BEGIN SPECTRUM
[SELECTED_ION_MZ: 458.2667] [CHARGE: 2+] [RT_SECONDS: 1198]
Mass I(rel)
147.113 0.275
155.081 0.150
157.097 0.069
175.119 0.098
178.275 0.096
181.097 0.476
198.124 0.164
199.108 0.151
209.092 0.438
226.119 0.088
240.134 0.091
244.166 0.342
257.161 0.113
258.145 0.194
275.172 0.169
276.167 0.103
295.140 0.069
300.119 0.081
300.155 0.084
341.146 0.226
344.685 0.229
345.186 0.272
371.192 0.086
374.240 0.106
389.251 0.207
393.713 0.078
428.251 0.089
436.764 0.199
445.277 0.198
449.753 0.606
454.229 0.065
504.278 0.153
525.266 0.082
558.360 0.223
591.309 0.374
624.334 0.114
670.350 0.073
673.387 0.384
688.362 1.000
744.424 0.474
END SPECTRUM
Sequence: [Carbamyl]-KADLAVQK
Reliability: 0.90
Modified residues: carbamylation on the N-terminus
Chemical formula: C39H70N12O13
Error: +0.3 ppm
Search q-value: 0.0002
Protein: Breast cancer type 1 susceptibility protein (BRCA1, P38398)
Neutral mass: 914.519 Da
Residues whose order the peaks leave open: none
Explained peaks: 147.11 y1, 226.12 b2-17, 257.16 y2-18, 258.15 y2-17, 275.17 y2, 300.16 int ADL, 341.15 b3-17, 371.19 int ADLA, 374.24 y3, 428.25 y4-17, 445.28 y4, 449.75 p-17(2+), 454.23 b4-17, 525.27 b5-17, 558.36 y5, 624.33 b6-17, 673.39 y6, 744.42 y7

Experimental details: The study's record names Homo sapiens and Mus musculus. Recorded for this sample: genotype: JMJD5 wild type. Cleavage enzyme: trypsin. Instrument = Orbitrap Fusion Lumos; fragmentation = HCD.